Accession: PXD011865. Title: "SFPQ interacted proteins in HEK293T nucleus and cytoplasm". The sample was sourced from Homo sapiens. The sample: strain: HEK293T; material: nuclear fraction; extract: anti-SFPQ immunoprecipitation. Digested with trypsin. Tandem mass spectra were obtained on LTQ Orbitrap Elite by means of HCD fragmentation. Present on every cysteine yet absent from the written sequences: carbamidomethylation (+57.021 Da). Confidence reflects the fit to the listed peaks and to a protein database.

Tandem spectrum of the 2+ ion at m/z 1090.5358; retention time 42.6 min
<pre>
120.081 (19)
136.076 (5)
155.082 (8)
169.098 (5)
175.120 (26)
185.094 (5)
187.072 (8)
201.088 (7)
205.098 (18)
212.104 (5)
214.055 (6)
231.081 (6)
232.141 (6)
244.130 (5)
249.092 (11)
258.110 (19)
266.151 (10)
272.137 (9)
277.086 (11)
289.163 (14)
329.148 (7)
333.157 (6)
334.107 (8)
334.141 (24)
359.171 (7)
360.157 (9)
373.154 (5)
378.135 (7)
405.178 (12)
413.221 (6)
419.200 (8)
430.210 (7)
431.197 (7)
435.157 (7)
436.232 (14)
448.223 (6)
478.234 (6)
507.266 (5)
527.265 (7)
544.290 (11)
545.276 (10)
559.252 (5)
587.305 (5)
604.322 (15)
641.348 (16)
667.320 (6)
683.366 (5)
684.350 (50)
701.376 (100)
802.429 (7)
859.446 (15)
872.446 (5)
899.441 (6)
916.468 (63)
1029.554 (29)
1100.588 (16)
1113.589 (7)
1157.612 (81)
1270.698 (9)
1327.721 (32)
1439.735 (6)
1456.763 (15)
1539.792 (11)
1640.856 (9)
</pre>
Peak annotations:
175.120  y1
289.163  y2
436.232  y3
507.266  y4
604.322  y5
701.376  y6
802.429  y7
859.446  y8
916.468  y9
1029.554  y10
1100.588  y11
1157.612  y12
1270.698  y13
1327.721  y14
1456.763  y15
205.098  b2
334.141  b3
405.178  b4
272.137  y2-NH3
684.350  y6-NH3
899.441  y9-NH3
1439.735  y15-NH3
1539.792  y16-CH4SO
1640.856  y17-CH4SO
559.252  b6-H2O
169.098  internal PA
187.072  internal GQ[+0.9840]
201.088  internal Q[+0.9840]A
231.081  internal TM[+15.9949]-H2O
244.130  internal AAT
249.092  internal TM[+15.9949]
258.110  internal GQ[+0.9840]A
266.151  internal PPA
277.086  internal M[+15.9949]E
329.148  internal GQ[+0.9840]AA
333.157  internal AFN
334.107  internal M[+15.9949]EG
378.135  internal TM[+15.9949]E
413.221  internal PPAF
430.210  internal PAFN
435.157  internal TM[+15.9949]EG
527.265  internal PPAFN
120.081  Imm-F
Candidate: FGQ[+0.9840]AATM[+15.9949]EGIGAIGGTPPAFNR (high)
PTMs: deamidation on Q3 and oxidation on M7
Precursor mass error: +9.3 ppm
Cleavages seen: 18 of 21
Source protein: Non-POU domain-containing octamer-binding protein (NONO, Q15233)
Position in protein: 435-456